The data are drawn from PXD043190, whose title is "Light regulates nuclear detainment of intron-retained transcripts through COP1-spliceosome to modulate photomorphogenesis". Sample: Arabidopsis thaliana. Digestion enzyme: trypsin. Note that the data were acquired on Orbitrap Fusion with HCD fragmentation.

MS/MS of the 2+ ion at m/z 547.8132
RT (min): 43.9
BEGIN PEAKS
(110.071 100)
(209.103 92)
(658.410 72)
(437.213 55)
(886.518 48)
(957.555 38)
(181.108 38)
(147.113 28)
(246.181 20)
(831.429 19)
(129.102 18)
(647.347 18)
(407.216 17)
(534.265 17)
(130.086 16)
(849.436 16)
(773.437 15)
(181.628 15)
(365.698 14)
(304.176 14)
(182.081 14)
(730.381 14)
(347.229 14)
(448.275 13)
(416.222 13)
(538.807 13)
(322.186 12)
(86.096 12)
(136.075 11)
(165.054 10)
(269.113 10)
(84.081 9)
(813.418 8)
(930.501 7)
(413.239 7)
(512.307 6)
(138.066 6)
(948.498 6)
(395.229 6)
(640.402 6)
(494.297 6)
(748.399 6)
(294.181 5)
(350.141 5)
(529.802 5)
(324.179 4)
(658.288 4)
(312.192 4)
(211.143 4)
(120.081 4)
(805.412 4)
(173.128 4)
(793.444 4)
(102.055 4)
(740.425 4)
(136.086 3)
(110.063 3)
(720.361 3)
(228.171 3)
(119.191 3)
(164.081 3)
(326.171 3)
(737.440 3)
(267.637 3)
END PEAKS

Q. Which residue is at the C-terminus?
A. That is lysine (K).

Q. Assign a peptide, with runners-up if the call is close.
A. HALDPLTTVK
Est. probability: 99%

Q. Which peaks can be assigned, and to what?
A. 110.07 Imm-H; 209.10 b2; 658.41 y6; 437.21 b4; 886.52 y8; 957.56 y9; 181.11 a2; 147.11 y1; 246.18 y2; 831.43 b8-18; 129.10 y1-18; 647.35 b6; 534.27 b5; 130.09 y1-17; 849.44 b8; 773.44 y7; 365.70 b7-18^2+; 304.18 b3-18; 730.38 b7-18; 347.23 y3; 448.28 y4; 416.22 b8-18^2+; 538.81 precursor-18^2+; 322.19 b3; 86.10 Imm-L/I; 84.08 Imm-K-17; 930.50 b9-18; 413.24 PLTT internal; 512.31 PLTTV internal; 948.50 b9; 640.40 y6-18; 748.40 b7; 294.18 PLT-18 internal; 324.18 b6^2+; 312.19 PLT internal; 211.14 PL internal; 228.17 y2-18; 326.17 LDP internal; 267.64 b5^2+

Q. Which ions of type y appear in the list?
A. y1, y2, y3, y4, y6, y7, y8 and y9.